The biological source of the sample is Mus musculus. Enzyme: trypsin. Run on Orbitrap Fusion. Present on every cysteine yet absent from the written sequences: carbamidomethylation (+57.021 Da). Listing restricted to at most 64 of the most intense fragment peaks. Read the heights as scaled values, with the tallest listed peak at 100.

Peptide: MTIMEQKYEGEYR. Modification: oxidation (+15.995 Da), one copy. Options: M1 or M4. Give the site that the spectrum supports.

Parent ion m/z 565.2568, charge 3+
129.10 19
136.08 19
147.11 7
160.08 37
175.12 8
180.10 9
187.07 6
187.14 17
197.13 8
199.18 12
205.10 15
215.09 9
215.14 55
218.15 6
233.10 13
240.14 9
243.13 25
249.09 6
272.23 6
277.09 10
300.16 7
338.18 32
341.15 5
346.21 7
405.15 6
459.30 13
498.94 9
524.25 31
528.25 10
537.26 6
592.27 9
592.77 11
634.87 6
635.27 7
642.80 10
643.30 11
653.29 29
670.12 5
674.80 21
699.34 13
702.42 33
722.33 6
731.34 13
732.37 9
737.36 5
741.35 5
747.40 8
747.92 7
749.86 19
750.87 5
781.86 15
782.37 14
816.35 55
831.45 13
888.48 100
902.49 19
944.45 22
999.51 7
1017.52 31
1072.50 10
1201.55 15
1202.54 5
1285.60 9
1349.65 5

Compatible with y10^2 at 674.80, y11^2 at 731.34 and y12^2 at 781.86: M4. Not compatible: M1. The peptide is MTIM[+15.9949]EQKYEGEYR; the site is M4.

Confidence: 99%
Explained peaks: 175.12 (y1), 338.18 (y2), 524.25 (y4), 653.29 (y5), 816.35 (y6), 944.45 (y7), 1072.50 (y8), 1201.55 (y9), 674.80 (y10^2), 731.34 (y11^2), 781.86 (y12^2), 233.10 (b2), 635.27 (y5-H2O), 528.25 (y8-NH3^2), 592.27 (y9-H2O^2), 592.77 (y9-NH3^2), 642.80 (y10-CH4SO^2), 722.33 (y11-H2O^2), 749.86 (y12-CH4SO^2), 215.09 (b2-H2O), 205.10 (a2), 405.15 (M[+15.9949]EQ internal), 136.08 (imm Y), 643.30 (y10-CH4SO^2 13C)
Probable second peptide in the scan: IEGEGSVLQAK/2 at m/z 565.81, with 147.11 (y1), 218.15 (y2), 243.13 (b2), 300.16 (b3), 346.21 (y3), 459.30 (y4), 702.42 (y7), 831.45 (y8), 888.48 (y9), 1017.52 (y10)